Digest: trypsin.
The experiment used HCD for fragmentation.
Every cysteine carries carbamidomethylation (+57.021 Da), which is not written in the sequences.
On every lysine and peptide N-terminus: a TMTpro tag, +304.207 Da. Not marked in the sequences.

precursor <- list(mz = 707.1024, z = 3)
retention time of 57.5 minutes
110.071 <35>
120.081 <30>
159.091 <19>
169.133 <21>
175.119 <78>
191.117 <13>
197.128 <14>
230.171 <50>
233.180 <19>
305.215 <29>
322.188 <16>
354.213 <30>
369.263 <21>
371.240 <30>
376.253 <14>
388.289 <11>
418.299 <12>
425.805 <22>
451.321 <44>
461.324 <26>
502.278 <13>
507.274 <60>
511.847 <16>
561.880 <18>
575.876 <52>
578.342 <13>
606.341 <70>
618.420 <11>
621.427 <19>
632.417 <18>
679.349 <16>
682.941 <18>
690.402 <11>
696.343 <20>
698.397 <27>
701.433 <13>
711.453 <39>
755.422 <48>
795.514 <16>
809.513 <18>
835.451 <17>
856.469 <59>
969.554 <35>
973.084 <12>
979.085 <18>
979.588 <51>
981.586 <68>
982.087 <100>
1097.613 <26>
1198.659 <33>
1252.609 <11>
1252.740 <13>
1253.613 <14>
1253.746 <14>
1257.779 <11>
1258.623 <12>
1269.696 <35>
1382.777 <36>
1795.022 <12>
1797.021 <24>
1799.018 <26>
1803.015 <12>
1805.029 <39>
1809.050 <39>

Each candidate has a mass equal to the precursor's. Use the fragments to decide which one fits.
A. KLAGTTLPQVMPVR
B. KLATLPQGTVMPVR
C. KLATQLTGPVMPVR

C: KLATQLTGPVMPVR. Looking at matched b and y ions, we get 11 for A, 13 for B and 21 for C.

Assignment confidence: 0.99
Assigned peaks:
- y1, 175.119
- y3, 371.240
- y4, 502.278
- y6, 698.397
- y7, 755.422
- y8, 856.469
- y9, 969.554
- y10, 1097.613
- y11, 1198.659
- y12, 1269.696
- y13, 1382.777
- b1^2+, 369.263
- b2^2+, 425.805
- b3^2+, 461.324
- b4^2+, 511.847
- b5^2+, 575.876
- b6^2+, 632.417
- b7^2+, 682.941
- b8^2+, 711.453
- b10^2+, 809.513
- b13^2+, 973.084
- y3-17, 354.213
- whole tag, 305.215